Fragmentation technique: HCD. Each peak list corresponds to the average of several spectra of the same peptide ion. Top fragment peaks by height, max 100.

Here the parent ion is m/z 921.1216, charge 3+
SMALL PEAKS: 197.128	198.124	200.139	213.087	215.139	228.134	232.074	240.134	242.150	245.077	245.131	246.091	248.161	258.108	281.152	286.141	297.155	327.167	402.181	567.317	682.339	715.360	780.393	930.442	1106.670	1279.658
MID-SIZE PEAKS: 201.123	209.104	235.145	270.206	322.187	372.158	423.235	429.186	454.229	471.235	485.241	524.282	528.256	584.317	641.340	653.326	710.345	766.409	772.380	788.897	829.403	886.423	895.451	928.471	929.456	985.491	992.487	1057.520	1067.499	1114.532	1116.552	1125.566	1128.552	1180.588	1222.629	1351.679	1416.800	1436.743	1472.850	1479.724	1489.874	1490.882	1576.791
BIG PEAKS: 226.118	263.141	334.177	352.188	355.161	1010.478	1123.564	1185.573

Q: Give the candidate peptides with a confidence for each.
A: AHY[+57.0215]VLMNVEAPQEVIDELETTFR (99%)

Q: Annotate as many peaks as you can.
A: 322.187 = y2; 423.235 = y3; 524.282 = y4; 653.326 = y5; 327.167 = y5^2; 766.409 = y6; 895.451 = y7; 1010.478 = y8; 1123.564 = y9; 1222.629 = y10; 1351.679 = y11; 1479.724 = y12; 1576.791 = y13; 788.897 = y13^2; 209.104 = b2; 429.186 = b3; 528.256 = b4; 641.340 = b5; 772.380 = b6; 886.423 = b7; 985.491 = b8; 1114.532 = b9; 1185.573 = b10; 198.124 = PQ-CO internal; 226.118 = PQ internal; 245.077 = DE internal; 245.131 = LM internal; 246.091 = MN internal; 258.108 = QE internal; 297.155 = APQ internal; 355.161 = PQE internal; 454.229 = PQEV internal; 567.317 = PQEVI internal; 682.339 = PQEVID internal

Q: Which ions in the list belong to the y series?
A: y2, y3, y4, y5, y6, y7, y8, y9, y10, y11, y12 and y13.

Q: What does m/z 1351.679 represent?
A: m/z 1351.679 is y11: the last 11 residues (EVIDELETTFR), charge 1+.

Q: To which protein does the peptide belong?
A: Small ribosomal subunit protein bS6 (rpsF, P02358), residues 57 to 79.